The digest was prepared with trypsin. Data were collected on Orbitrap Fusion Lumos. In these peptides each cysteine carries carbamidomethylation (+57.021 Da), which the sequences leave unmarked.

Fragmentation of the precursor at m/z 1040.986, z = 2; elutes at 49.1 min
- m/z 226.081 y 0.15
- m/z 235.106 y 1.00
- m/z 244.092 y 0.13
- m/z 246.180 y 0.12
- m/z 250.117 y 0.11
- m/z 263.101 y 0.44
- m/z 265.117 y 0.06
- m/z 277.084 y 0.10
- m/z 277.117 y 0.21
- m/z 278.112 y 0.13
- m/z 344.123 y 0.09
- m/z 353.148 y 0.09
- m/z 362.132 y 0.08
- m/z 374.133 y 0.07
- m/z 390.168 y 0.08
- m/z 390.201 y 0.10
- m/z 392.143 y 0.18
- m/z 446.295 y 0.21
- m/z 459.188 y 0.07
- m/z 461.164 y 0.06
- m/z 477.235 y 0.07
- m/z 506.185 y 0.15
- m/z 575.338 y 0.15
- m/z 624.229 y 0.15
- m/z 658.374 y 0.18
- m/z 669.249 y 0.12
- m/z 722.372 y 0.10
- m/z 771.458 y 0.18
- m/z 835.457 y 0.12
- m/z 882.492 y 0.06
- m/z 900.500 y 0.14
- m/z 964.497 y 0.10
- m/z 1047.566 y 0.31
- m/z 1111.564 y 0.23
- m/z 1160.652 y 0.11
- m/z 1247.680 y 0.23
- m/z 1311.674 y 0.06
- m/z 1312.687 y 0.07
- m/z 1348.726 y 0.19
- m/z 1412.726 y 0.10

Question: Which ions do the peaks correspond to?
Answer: {"y2": 246.180, "y4": 446.295, "y5": 575.338, "y6": 722.372, "y7": 835.457, "y8": 964.497, "y9": 1111.564, "y11": 1311.674, "y12": 1412.726, "b2": 263.101, "b3": 392.143, "b4": 506.185, "b5": 669.249, "y6-CH4SO": 658.374, "y7-CH4SO": 771.458, "y8-CH4SO": 900.500, "y9-CH4SO": 1047.566, "y10-CH4SO": 1160.652, "y11-CH4SO": 1247.680, "y12-CH4SO": 1348.726, "b3-H2O": 374.133, "a2": 235.106, "int(EN-H2O)": 226.081, "int(EN)": 244.092, "int(NY-CO)": 250.117, "int(YT)": 265.117, "int(M[+15.9949]E)": 277.084, "int(FE)": 277.117, "int(NY)": 278.112, "int(ELM[+15.9949])": 390.168, "int(LFE)": 390.201, "int(SLFE)": 477.235, "y11 iso1": 1312.687}

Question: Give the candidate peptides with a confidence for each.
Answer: DFENYTSLFELM[+15.9949]ESLVK
Confidence in the match: 99%

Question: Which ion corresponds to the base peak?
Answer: m/z 235.106: a2, the first 2 residues (DF), charge 1+, minus CO.

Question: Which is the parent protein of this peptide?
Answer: Deoxynucleoside kinase (Fjoh_1482, A5FJV2), residues 102 to 118.

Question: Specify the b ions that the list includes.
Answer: b2, b3, b4 and b5.

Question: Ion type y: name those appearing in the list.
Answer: y2, y4, y5, y6, y7, y8, y9, y11 and y12.